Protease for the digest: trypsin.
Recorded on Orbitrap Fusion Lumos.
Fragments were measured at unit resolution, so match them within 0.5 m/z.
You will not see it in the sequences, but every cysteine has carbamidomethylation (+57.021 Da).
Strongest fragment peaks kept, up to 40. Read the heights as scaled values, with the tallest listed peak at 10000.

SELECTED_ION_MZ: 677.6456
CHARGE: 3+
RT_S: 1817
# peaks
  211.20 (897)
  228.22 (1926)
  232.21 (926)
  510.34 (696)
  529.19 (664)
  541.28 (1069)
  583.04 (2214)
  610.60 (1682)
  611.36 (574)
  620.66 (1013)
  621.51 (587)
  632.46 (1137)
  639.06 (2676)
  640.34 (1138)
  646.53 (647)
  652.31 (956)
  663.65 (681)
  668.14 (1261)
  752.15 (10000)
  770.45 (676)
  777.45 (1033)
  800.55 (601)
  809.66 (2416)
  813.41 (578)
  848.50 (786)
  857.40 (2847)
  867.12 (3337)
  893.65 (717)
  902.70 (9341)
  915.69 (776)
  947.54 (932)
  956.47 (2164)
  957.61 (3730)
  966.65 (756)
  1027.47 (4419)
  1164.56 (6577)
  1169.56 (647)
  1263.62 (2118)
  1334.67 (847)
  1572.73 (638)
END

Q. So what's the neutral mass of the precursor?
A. It comes to 2029.915 Da, via (m/z − 1.00728) × 3.

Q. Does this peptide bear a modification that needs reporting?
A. Modifications to report: none.

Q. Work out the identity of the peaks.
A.
  232.21 y(2)
  510.34 y(4)
  770.45 y(6)
  857.40 y(7)
  956.47 y(8)
  1027.47 y(9)
  1164.56 y(10)
  583.04 y(10)++
  1263.62 y(11)
  632.46 y(11)++
  1334.67 y(12)
  668.14 y(12)++
  752.15 y(14)++
  809.66 y(15)++
  867.12 y(16)++
  902.70 y(17)++
  966.65 y(18)++
  228.22 b(2)
  529.19 b(5)
  800.55 y(15)-H2O++
  893.65 y(17)-H2O++
  957.61 y(18)-H2O++
  211.20 b(2)-NH3
  639.06 y(18)-H2O+++ or y(18)-NH3+++

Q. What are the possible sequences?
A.
* VQADDPAAVHAVSEMYDGR (prob. 99%)

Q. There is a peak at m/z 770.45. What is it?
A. The annotation at m/z 770.45 is y(6), which stands for the last 6 residues (EMYDGR), charge 1+.

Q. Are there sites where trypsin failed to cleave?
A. No site was missed.

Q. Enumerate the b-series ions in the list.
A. b2 and b5.